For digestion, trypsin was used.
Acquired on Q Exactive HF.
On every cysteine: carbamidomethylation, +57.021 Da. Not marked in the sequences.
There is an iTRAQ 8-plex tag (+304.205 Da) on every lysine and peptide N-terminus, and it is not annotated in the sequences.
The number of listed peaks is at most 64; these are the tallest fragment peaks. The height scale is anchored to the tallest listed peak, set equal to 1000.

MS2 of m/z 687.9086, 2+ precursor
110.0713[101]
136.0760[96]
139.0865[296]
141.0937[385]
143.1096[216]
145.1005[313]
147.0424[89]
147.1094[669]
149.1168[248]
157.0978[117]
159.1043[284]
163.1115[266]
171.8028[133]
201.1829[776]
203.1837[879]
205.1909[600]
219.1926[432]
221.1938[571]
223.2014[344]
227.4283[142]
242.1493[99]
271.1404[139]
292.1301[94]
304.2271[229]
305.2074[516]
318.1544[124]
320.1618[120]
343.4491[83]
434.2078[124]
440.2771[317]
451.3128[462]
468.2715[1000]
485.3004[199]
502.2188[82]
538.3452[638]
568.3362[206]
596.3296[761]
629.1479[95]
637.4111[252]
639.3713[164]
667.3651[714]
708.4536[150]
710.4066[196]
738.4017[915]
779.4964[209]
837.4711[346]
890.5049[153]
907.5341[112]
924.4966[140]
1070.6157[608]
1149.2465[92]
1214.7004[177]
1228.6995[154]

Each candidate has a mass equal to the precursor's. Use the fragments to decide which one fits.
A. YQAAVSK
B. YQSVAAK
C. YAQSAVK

The answer is A. The b and y ion matches total 12 for A, 6 for B and 6 for C.

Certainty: very high
Peak identities: 136.0760 Imm-Y, 242.1493 int AAV, 305.2074 tag ion, 440.2771 a1, 451.3128 y1, 468.2715 b1, 538.3452 y2, 568.3362 a2, 596.3296 b2, 637.4111 y3, 639.3713 a3, 667.3651 b3, 708.4536 y4, 710.4066 a4, 738.4017 b4, 779.4964 y5, 837.4711 b5, 890.5049 y6-17, 907.5341 y6, 924.4966 b6